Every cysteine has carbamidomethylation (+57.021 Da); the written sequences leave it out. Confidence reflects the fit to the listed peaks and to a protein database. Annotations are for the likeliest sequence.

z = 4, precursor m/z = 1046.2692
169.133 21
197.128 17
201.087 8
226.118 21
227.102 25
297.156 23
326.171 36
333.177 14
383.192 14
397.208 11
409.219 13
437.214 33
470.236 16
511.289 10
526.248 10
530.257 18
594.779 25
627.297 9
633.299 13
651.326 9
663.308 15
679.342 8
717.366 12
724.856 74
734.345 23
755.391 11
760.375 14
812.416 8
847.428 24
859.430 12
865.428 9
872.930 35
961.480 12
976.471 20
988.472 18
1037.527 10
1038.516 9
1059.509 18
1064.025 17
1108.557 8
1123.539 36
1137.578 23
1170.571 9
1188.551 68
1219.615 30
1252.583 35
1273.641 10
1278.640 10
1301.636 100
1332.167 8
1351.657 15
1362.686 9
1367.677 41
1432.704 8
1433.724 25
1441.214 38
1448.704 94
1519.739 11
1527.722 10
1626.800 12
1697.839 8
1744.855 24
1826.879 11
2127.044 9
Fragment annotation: 333.177 (y3) | 470.236 (y4) | 633.299 (y5) | 734.345 (y6) | 847.428 (y7) | 976.471 (y8) | 1123.539 (y9) | 1252.583 (y10) | 1351.657 (y11) | 1448.704 (y12) | 724.856 (y12(2+)) | 1519.739 (y13) | 1744.855 (y16) | 872.930 (y16(2+)) | 2127.044 (y20) | 1064.025 (y20(2+)) | 1278.640 (y24(2+)) | 1441.214 (y27(2+)) | 1108.557 (y31(3+)) | 437.214 (b4) | 663.308 (b6) | 859.430 (b8) | 988.472 (b9) | 1059.509 (b10) | 530.257 (b10(2+)) | 1188.551 (b11) | 594.779 (b11(2+)) | 1301.636 (b12) | 651.326 (b12(2+)) | 1527.722 (b14) | 1626.800 (b15) | 1697.839 (b16) | 1826.879 (b17) | 1219.615 (b23(2+)) | 1332.167 (b26(2+)) | 1367.677 (b27(2+)) | 1432.704 (y27-17(2+)) | 409.219 (a4) | 1273.641 (a12) | 169.133 (int PV-28) | 197.128 (int PV) | 201.087 (int EA) | 226.118 (int PGA) | 227.102 (int PE) | 297.156 (int PGAA) | 326.171 (int EPV) | 383.192 (int PGEV) | 397.208 (int PVEA) | 526.248 (int PVEAE) | 627.297 (int PEVAET)
What it could be:
  GELHPEPVEAELPEVAETKPGEVPGAAPVEFELTYHGEK	very strong, 99%
Calculated mass: 4181.0481 Da | Intensity explained: 88% | Bond coverage: 24 of 38 | Protein match: Pyruvate carboxylase c-terminal domain (pycA, O67484) | Protein positions: 475-513 | Taxon: Aquifex aeolicus | Neutral mass: 4181.048 Da | Order not fixed by the main ion series: G1-H4, P5-E6, P7-V8, P13-E14, T18-K19, P20-V23, P24-A26, G37-K39

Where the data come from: Sample organism: Aquifex aeolicus. Sample details: strain: VF5; material: cells; medium: SME mineral medium with thiosulfate under H2/CO2; time: late exponential phase; extract: total protein extract (5% SDS), S-Trap digestion. enzyme=trypsin. Fragmentation by HCD; spectra measured on Q Exactive.